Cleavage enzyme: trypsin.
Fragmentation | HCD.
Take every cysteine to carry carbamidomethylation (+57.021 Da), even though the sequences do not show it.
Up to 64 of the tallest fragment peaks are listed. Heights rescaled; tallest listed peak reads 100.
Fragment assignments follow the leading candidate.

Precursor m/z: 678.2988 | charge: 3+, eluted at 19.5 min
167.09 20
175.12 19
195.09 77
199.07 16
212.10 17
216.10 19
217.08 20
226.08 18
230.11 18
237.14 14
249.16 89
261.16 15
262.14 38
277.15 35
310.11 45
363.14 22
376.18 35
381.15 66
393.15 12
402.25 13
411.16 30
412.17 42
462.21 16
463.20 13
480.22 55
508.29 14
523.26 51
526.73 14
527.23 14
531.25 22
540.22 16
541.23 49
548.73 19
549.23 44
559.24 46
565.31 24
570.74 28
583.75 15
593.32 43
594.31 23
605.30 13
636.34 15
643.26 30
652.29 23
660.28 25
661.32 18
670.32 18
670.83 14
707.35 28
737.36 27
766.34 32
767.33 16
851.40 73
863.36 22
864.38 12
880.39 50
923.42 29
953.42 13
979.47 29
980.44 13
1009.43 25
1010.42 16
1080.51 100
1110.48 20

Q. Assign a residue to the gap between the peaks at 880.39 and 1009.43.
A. Delta = 129.04; match: glutamate (E) (residue mass 129.04).

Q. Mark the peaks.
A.
262.14,y2
376.18,y3
523.26,y4
652.29,y5
766.34,y6
880.39,y7
1009.43,y8
1110.48,y9
381.15,b3
480.22,b4
707.35,b6
923.42,b8
462.21,b8^2
863.36,y7-NH3
226.08,b2-H2O
363.14,b3-H2O
463.20,b4-NH3
216.10,a2

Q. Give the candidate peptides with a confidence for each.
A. NEHVLNTDTENNEFNDK 99%

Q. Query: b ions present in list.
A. b3, b4, b6 and b8.